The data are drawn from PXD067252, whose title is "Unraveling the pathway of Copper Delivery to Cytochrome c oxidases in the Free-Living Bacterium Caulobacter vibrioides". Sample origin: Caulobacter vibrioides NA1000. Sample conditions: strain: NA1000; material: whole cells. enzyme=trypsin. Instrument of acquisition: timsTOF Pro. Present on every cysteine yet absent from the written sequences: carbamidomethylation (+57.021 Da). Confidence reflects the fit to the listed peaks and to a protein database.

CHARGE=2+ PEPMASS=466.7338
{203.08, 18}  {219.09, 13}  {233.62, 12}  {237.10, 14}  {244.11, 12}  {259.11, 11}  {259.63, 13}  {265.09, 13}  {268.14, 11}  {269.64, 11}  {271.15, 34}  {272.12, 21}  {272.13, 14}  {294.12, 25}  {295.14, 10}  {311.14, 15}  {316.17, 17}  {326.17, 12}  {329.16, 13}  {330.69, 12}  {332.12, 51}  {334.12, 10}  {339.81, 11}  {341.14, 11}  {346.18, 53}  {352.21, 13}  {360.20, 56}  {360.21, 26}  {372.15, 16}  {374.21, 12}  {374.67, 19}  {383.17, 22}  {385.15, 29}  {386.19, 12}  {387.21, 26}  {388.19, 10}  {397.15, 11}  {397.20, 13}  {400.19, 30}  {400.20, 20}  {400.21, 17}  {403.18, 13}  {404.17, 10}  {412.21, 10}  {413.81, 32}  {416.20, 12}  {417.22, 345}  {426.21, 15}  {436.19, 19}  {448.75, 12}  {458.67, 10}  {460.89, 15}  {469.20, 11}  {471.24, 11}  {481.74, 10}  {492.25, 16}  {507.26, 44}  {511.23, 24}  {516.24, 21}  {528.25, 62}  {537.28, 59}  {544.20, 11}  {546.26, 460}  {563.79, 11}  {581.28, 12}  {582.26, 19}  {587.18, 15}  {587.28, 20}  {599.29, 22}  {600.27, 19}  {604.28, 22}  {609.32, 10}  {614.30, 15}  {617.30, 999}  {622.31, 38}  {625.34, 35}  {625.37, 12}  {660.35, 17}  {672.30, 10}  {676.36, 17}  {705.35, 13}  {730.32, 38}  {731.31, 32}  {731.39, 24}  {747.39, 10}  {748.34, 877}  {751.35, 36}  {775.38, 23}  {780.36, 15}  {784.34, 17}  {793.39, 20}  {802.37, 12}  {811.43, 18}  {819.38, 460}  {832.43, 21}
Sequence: LAMAEAGNR
Estimated confidence: confident, 99%
Modifications: none; Formula: C37H65N13O13S; Observed mass: 931.453 Da; Order not fixed by the main ion series: G7-R9
Peaks accounted for: b3 = 316.17, y3-NH3 = 329.16, y3 = 346.18, int EAGN = 372.15, y7++ = 374.67, b4 = 387.21, y4 = 417.22, b5 = 516.24, y5-H2O = 528.25, y5 = 546.26, b6 = 587.28, y6-H2O = 599.29, y6-NH3 = 600.27, y6 = 617.30, y7-NH3 = 731.31, y7 = 748.34, y8 = 819.38